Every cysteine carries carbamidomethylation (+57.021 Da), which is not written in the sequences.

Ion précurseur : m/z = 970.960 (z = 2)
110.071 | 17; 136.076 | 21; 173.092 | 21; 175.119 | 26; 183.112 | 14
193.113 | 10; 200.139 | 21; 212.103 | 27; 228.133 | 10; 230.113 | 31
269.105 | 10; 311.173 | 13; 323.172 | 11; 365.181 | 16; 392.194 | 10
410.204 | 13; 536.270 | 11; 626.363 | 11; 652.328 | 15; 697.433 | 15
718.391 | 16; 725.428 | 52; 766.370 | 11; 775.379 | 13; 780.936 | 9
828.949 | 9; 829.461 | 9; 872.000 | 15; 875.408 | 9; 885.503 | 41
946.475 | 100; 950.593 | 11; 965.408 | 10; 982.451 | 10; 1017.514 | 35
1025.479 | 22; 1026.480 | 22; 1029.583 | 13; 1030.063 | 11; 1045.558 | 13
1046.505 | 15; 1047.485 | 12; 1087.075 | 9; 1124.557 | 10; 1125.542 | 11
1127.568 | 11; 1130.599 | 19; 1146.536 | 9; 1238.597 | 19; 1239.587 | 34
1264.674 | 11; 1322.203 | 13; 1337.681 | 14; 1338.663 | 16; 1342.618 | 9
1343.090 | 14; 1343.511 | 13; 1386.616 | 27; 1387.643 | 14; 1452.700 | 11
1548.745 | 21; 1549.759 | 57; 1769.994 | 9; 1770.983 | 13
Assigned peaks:
ion	m/z
immonium Y	136.076
b2	173.092
y1	175.119
b3-H2O	212.103
b3	230.113
y13-NH3++	766.370
y8	1025.479
y8 M+1	1026.480
y9	1124.557
y10	1238.597
y11	1337.681
y13	1548.745
Suggested sequence: TAGYPNVNVNNFTTSWR (0.99)
Modifications: none | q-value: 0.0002 | Source protein: Spectrin beta chain (SPTBN2, A0AAA9TLS4) | Residues: 218-234 | Taxon: Bos taurus

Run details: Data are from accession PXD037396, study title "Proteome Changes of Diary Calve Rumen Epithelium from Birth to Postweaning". The sample was prepared from Bos taurus. Experimental condition: strain: Holstein; material: rumen epithelium. The protease used was trypsin. Acquired on Q Exactive HF with HCD.